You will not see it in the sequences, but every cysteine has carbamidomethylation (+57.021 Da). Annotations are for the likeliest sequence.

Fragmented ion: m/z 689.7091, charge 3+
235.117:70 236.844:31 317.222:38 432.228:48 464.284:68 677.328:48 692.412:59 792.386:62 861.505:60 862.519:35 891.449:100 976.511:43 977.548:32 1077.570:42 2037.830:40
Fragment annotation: 235.117 = internal-PH, 317.222 = y3, 464.284 = y4, 792.386 = b7, 861.505 = y9, 891.449 = b8
Potential peptides: {"LTPHVDEVVTDGLGGIFGIK": 0.90}
Formula: C94H151N23O29; Theoretical neutral mass: 2066.1048 Da; Precursor error: +0.3 ppm; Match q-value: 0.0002; Organism: Streptococcus pneumoniae; Order taken from the database: L1-E7, V9-D11, G12-I16, G18-K20

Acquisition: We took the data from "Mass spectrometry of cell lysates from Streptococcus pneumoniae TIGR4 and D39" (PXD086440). The study covers Streptococcus pneumoniae TIGR4 and Streptococcus pneumoniae D39. Recorded for this sample: strain: TIGR4; genotype: wild type; material: cell lysate; extract: size-exclusion fractions 4-5, >10 kDa, SDS-PAGE band. The digesting enzyme was trypsin. Acquired on Q Exactive HF.